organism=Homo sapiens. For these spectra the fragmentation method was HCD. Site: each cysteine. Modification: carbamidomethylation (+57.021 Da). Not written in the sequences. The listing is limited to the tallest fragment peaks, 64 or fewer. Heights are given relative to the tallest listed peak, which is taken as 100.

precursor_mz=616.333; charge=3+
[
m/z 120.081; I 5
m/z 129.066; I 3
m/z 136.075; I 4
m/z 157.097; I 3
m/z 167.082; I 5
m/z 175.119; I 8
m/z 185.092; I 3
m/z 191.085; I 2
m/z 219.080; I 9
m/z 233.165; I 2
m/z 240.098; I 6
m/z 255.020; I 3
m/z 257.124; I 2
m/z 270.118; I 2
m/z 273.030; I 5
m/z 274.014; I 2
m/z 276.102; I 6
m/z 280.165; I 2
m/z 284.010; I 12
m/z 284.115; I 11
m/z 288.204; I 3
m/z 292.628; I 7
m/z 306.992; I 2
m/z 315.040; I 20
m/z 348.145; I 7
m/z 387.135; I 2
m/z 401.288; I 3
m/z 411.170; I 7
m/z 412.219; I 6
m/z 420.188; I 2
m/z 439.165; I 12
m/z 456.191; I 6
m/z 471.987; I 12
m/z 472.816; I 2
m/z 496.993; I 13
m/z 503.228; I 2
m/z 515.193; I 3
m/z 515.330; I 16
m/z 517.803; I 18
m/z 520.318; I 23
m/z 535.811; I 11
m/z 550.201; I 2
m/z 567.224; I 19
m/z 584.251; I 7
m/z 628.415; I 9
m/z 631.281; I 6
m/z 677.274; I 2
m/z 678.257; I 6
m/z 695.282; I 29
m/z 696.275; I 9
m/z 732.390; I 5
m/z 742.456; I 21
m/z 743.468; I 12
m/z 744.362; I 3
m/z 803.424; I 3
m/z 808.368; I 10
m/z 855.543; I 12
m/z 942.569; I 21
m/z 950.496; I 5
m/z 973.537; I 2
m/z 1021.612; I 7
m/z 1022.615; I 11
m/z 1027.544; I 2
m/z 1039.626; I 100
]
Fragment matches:
  175.12 y1
  288.20 y2
  401.29 y3
  515.33 y4
  628.42 y5
  742.46 y6
  855.54 y7
  942.57 y8
  1039.63 y9
  520.32 y9^2
  219.08 b2
  276.10 b3
  439.17 b4
  567.22 b5
  695.28 b6
  808.37 b7
  1021.61 y9-H2O
  503.23 b5-CH4SO
  550.20 b5-NH3
  631.28 b6-CH4SO
  677.27 b6-H2O
  678.26 b6-NH3
  191.09 a2
  411.17 a4
  129.07 internal AG
  157.10 internal PS-CO
  167.08 internal PS-H2O
  185.09 internal PS
  257.12 internal QQ
  412.22 internal PSLN
  420.19 internal YQQ
  136.08 imm Y
Peptide matches:
1. M(ox)AGYQQLPSLNINLLR (confident, 99%)
Mods: oxidation on M1; Elemental formula: C81H135N23O24S; Calculated monoisotopic mass: 1845.9771 Da; Protein: Trafficking protein particle complex subunit 11 (TRAPPC11, Q7Z392); Organism: Homo sapiens; Observed mass: 1845.977 Da; Order not shown by the fragments: M1-A2